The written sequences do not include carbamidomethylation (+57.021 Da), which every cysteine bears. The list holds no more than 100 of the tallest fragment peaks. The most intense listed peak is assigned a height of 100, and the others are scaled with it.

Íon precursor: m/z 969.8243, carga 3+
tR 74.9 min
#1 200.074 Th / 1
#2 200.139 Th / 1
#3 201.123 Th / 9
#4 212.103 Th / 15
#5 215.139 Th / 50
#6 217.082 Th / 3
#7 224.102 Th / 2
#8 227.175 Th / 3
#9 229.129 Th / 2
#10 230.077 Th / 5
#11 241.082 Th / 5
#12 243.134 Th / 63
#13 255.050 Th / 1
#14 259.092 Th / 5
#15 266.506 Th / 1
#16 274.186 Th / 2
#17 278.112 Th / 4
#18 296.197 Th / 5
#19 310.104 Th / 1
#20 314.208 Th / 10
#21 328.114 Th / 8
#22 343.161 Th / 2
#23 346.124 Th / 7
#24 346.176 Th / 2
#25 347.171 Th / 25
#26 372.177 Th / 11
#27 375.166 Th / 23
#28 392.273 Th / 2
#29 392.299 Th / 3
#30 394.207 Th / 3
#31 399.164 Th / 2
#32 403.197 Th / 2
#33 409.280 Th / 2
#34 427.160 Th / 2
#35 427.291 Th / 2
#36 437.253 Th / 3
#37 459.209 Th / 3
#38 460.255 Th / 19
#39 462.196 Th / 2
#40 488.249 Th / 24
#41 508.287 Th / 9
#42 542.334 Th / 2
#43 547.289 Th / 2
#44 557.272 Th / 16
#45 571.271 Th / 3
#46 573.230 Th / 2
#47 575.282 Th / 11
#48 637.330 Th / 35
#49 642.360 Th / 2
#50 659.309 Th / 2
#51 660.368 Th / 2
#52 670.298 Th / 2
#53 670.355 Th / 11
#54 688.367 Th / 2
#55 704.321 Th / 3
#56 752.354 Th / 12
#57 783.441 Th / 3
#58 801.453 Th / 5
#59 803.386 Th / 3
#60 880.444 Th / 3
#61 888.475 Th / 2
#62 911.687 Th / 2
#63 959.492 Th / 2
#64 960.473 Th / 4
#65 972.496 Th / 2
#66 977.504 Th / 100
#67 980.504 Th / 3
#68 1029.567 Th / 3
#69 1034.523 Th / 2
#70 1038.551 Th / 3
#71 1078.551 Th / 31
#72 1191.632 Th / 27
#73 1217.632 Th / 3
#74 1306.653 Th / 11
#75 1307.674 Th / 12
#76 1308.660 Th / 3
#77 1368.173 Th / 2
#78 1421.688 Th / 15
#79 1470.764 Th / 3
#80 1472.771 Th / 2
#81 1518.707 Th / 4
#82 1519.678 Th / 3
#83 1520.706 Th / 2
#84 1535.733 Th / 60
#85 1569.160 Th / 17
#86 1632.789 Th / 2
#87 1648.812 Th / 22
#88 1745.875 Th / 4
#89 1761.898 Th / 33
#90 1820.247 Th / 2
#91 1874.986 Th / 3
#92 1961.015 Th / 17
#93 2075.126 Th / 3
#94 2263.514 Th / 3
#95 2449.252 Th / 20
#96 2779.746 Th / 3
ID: LEESPGGYLSILLNDDLTPKDEAYVR
Confidence: 99%
Molecular formula: C129H203N31O45
Intensity explained: 75%
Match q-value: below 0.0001
Ion assignments: int(LS) (201.123) | int(PGG) (212.103) | a2 (215.139) | int(ES) (217.082) | int(IL) (227.175) | int(ND) (230.077) | int(EE-H2O) (241.082) | b2 (243.134) | int(EE) (259.092) | y2 (274.186) | int(GGY) (278.112) | int(LSI-H2O) (296.197) | int(LSI) (314.208) | int(EES-H2O) (328.114) | int(LND) (343.161) | int(EES) (346.124) | b3 (372.177) | int(PGGY) (375.166) | int(LSIL) (427.291) | y3 (437.253) | b4 (459.209) | int(PGGYL) (488.249) | y4 (508.287) | int(PGGYLS) (575.282) | y5 (637.330) | b7 (670.298) | int(PKDEAY) (704.321) | y6 (752.354) | y7 (880.444) | y8-H2O (959.492) | y8-NH3 (960.473) | y17-H2O++ (972.496) | y8 (977.504) | y9 (1078.551) | y10 (1191.632) | y11 (1306.653) | y12 (1421.688) | y13-NH3 (1518.707) | y13 (1535.733) | y14 (1648.812) | y15 (1761.898) | y16 (1874.986) | y22 (2449.252)

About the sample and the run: The sample analysed here came from Schistosoma mansoni. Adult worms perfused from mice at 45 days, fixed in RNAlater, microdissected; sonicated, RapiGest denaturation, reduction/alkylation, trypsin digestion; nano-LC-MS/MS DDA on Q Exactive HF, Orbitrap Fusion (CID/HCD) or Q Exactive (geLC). The sample: material: esophageal fragment; time: adult, 45 days after mouse infection. Digest: trypsin.